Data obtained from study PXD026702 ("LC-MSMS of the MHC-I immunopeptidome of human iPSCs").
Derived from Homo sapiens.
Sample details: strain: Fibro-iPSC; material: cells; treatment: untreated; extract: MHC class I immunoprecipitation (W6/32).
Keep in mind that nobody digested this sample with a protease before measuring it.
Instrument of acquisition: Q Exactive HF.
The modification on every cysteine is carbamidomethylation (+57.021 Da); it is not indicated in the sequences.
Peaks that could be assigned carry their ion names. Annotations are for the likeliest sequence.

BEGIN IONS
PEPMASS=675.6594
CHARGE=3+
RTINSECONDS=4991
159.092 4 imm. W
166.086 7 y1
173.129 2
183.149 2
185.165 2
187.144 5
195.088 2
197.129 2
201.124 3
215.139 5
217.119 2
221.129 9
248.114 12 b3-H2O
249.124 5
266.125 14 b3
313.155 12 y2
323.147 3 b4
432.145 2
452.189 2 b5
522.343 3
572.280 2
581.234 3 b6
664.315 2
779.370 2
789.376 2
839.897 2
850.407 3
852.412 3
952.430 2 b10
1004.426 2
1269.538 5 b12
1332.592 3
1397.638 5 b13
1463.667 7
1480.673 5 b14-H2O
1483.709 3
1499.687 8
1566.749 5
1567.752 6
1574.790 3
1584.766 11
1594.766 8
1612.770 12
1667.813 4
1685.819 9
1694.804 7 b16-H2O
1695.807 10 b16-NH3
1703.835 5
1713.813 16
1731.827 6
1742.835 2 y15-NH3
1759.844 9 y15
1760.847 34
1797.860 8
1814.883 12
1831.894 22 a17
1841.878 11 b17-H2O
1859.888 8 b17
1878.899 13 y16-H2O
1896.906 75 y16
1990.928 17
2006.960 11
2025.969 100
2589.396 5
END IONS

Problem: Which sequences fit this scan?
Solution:
#1 GAHGEEGSARMWKTLTFF [99%]

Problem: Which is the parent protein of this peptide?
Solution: Cytochrome c oxidase subunit 6A1, mitochondrial (COX6A1, P12074), residues 27 to 44.

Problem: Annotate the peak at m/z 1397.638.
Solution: m/z 1397.638 represents b13, namely the first 13 residues (GAHGEEGSARMWK), charge 1+.